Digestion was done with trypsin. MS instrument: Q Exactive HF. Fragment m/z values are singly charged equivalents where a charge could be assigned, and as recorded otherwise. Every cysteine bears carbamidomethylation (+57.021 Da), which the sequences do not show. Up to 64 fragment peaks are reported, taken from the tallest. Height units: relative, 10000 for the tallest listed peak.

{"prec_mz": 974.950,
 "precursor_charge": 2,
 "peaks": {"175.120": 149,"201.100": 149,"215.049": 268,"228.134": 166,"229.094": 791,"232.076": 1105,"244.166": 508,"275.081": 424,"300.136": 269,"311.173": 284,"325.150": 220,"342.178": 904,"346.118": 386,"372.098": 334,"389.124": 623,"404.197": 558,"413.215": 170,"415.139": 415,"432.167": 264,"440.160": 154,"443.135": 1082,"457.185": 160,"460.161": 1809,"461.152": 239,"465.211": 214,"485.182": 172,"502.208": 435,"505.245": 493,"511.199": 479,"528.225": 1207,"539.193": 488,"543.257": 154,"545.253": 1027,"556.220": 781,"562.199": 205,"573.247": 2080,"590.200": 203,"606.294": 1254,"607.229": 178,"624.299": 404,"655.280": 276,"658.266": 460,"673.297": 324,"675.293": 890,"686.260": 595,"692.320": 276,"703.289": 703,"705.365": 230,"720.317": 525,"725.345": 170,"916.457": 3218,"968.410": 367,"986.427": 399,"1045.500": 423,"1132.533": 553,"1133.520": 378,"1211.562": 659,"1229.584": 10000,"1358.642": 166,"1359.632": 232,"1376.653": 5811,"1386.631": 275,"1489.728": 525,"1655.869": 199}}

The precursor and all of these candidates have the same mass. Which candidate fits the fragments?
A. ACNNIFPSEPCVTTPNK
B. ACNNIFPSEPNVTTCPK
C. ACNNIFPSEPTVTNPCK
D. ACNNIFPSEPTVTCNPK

The answer is B, ACNNIFPSEPNVTTCPK. Counting the matched b and y ions gives 11 for A, 16 for B, 12 for C and 12 for D.

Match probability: 0.99
Assigned peaks:
NN-CO internal	201.10
NI internal	228.13
NN internal	229.09
b2	232.08
y2	244.17
CN internal	275.08
PNV internal	311.17
NNI internal	342.18
b3	346.12
CNN internal	389.12
y3	404.20
a4	432.17
b4-NH3	443.14
b4	460.16
CNNI internal	502.21
y4	505.25
a5	545.25
b5-NH3	556.22
b5	573.25
y5	606.29
PSEPNV internal	624.30
PNVTTC internal	673.30
a6	692.32
b6-NH3	703.29
y6	705.37
b6	720.32
y8	916.46
y9	1045.50
y10	1132.53
y11	1229.58
y12-H2O	1358.64
y12-NH3	1359.63
y12	1376.65
y13	1489.73